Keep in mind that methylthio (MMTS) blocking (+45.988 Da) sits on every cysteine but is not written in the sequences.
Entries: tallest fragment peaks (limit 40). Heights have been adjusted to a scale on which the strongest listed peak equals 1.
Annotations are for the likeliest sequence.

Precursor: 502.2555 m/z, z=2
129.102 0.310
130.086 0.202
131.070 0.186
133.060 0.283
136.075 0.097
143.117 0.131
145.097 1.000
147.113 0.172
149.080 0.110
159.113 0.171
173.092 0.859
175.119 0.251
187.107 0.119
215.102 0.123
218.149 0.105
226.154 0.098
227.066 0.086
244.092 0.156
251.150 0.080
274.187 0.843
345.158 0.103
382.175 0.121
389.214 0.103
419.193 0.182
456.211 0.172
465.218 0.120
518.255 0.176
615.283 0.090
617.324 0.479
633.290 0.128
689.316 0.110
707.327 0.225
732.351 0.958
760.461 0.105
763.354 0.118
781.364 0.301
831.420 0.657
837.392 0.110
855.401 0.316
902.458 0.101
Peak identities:
y1 175.119
y2 274.187
y3 389.214
y4 518.255
y5 617.324
y6 732.351
y7 831.420
y8 902.458
b2 173.092
a2 145.097
internal VD-CO 187.107
internal VD 215.102
Sequence: TAVDVEDVR
Reliability: near certain, 99%
Modified residues: none; Molecular formula: C41H70N12O17; Monoisotopic mass: 1002.4982 Da; Error: -1.7 ppm; Cleavages seen: 8 of 8; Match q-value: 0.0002

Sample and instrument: The origin of the sample is Marchantia polymorpha. Digestion of the proteins employed trypsin. The measurements used Orbitrap Exploris 480 as the mass spectrometer and HCD for fragmentation.